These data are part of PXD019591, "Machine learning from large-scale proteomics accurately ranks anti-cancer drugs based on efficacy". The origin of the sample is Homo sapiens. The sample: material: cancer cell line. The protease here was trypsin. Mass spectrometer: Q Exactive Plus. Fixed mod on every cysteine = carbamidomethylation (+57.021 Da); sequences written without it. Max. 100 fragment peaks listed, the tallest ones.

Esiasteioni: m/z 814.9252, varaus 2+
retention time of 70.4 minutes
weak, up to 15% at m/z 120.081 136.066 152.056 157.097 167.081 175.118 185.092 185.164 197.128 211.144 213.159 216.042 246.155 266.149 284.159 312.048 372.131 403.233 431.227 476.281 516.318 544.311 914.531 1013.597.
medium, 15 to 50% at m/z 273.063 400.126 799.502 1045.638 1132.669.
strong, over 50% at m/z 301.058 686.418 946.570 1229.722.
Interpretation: GY[Phospho]VPSVFIPISTIR (0.99)
Mods: phosphorylation on Y2; Error: -1.0 ppm; Explained intensity: 88%; Bond coverage: 9 of 13; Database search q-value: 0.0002; Protein: Signal transducer and activator of transcription 4 (STAT4, Q14765); Location: 692-705
Matched peaks: 686.418 [y6]; 1229.722 [y11]; 301.058 [b2]; 946.570 [y8]; 400.126 [b3]; 799.502 [y7]; 273.063 [a2]; 1045.638 [y9]; 1132.669 [y10]; 431.227 [int PSVF]; 266.149 [int VPS-18]; 284.159 [int VPS]; 372.131 [a3]; 185.092 [int PS]; 167.081 [int PS-18]; 175.118 [y1]; 216.042 [Y(ph) immonium]; 476.281 [y4]; 544.311 [int PSVFI]; 120.081 [F immonium]; 157.097 [int PS-28]; 197.128 [int VP]; 211.144 [int IP]